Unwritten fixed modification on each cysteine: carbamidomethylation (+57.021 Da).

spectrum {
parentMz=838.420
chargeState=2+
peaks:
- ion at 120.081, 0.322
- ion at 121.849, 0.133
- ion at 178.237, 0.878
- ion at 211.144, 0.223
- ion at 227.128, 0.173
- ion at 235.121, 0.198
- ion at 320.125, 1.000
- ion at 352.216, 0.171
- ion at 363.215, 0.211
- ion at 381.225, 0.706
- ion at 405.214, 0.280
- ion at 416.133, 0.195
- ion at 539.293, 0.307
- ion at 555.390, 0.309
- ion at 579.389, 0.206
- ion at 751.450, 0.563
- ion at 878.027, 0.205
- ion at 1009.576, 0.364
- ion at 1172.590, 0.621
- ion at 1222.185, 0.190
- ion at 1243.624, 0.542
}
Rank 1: FDGLACNFVLGTPHK [fairly confident]
Chemical formula: C76H114N20O21S
Theoretical neutral mass: 1674.8188 Da
Order not fixed by the main ion series: F1-G3, C6-F8, V9-L10, G11-T12, P13-K15
Explained peaks: Imm-F at 120.081, int. PH at 235.121, b3 at 320.125, y3-H2O at 363.215, y3 at 381.225, y5 at 539.293, y7 at 751.450, y10 at 1172.590, y11 at 1243.624

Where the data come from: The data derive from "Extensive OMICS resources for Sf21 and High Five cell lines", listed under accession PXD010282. The study covers Spodoptera frugiperda and Trichoplusia ni. Digested with trypsin. Note that fragments of known charge are reported as if singly charged.